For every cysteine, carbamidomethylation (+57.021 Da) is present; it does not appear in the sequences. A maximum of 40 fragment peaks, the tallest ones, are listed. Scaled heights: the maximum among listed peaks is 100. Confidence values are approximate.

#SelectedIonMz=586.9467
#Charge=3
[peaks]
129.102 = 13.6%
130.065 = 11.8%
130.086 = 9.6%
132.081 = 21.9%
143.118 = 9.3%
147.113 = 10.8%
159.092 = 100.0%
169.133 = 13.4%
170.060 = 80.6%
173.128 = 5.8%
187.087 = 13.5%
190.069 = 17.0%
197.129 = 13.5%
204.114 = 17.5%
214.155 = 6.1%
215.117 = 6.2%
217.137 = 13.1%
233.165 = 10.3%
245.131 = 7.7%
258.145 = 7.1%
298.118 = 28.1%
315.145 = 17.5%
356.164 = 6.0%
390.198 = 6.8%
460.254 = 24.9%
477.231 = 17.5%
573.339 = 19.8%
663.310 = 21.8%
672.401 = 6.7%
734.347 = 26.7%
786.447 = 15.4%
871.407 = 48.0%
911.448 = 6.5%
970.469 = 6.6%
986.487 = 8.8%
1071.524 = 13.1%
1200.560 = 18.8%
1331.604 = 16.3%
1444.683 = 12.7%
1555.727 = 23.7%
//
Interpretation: WQLMETVHAWSNEK (99%)
Modified residues: none
Chemical formula: C79H115N21O23S
Residues the ladder does not order: W1-Q2, N12-E13
What each peak is: 159.09 [imm W], 871.41 [y7], 298.12 [b2-NH3], 734.35 [y6], 1555.73 [y13-NH3], 663.31 [y5], 1200.56 [y10], 315.15 [b2], 477.23 [y4], 1331.60 [y11], 129.10 [y1-H2O], 187.09 [y3-NH3++], 217.14 [internal LM-CO], 1071.52 [y9], 1444.68 [y12], 147.11 [y1], 130.09 [y1-NH3], 245.13 [internal LM], 258.15 [y2-H2O], 390.20 [y3], 970.47 [y8]

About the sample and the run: Material from Verticillium dahliae JR2 was analysed. For digestion, trypsin was used. Spectrometer: Q Exactive HF. The software merged each recognised isotope cluster into one peak at charge 1.